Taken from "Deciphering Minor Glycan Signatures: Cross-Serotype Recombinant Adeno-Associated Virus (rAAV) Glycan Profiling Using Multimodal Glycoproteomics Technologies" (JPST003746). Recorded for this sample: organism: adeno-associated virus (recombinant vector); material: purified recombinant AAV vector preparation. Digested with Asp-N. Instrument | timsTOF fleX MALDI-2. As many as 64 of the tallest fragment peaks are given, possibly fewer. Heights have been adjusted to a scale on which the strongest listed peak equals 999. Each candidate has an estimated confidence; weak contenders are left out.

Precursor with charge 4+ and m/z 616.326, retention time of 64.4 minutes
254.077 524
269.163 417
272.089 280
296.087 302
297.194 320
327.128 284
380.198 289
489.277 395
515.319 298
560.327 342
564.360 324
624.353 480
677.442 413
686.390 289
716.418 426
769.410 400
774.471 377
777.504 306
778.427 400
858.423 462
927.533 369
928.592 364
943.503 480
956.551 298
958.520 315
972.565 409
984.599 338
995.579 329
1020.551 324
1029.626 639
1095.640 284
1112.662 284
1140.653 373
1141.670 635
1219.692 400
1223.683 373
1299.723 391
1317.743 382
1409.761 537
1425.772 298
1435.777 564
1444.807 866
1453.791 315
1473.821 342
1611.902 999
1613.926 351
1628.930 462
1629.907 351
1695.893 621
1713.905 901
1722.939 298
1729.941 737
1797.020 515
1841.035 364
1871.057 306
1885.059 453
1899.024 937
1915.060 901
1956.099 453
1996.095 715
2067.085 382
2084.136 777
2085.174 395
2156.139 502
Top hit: DSSSGIGKTGQQPAKKRLNFGQTG
Conf.: 60%
Neutral mass: 2461.275 Da
Peak identities:
1020.551	y9
1219.692	y11
1444.807	y13
1629.907	y15
958.520	y18++
1299.723	y12-NH3
778.427	y14-NH3++
1611.902	y15-H2O
1713.905	y16-NH3
1841.035	y17-H2O
1899.024	y18-NH3
2156.139	y21-NH3
272.089	b3-H2O
297.194	internal-PAK